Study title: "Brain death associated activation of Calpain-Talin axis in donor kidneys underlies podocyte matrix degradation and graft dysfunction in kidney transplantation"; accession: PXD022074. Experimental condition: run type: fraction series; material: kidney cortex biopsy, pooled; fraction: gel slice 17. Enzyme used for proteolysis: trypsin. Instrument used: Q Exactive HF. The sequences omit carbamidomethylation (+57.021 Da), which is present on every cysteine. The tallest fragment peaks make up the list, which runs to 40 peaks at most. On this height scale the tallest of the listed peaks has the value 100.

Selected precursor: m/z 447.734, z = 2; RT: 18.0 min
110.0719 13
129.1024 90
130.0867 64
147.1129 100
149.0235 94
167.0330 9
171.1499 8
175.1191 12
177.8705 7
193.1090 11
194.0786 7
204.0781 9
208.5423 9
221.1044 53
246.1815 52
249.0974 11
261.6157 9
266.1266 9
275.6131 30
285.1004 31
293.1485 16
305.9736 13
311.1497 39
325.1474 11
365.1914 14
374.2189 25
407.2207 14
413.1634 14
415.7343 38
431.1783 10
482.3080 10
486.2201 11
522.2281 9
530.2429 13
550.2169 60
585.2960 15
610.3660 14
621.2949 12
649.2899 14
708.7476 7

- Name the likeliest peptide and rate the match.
  M[Oxidation]HQHVVK (99%)

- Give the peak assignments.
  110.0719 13 immonium H
129.1024 90 y1-18
130.0867 64 y1-17
147.1129 100 y1
149.0235 94 none
167.0330 9 none
171.1499 8 none
175.1191 12 none
177.8705 7 none
193.1090 11 none
194.0786 7 none
204.0781 9 none
208.5423 9 none
221.1044 53 b2-64
246.1815 52 y2
249.0974 11 none
261.6157 9 none
266.1266 9 int(HQ)
275.6131 30 b4^2
285.1004 31 b2
293.1485 16 none
305.9736 13 none
311.1497 39 none
325.1474 11 b5^2
365.1914 14 int(QHV)
374.2189 25 y6^2
407.2207 14 none
413.1634 14 b3
415.7343 38 parent-64^2
431.1783 10 none
482.3080 10 y4
486.2201 11 b4-64
522.2281 9 a4
530.2429 13 none
550.2169 60 b4
585.2960 15 none
610.3660 14 y5
621.2949 12 a5
649.2899 14 b5
708.7476 7 none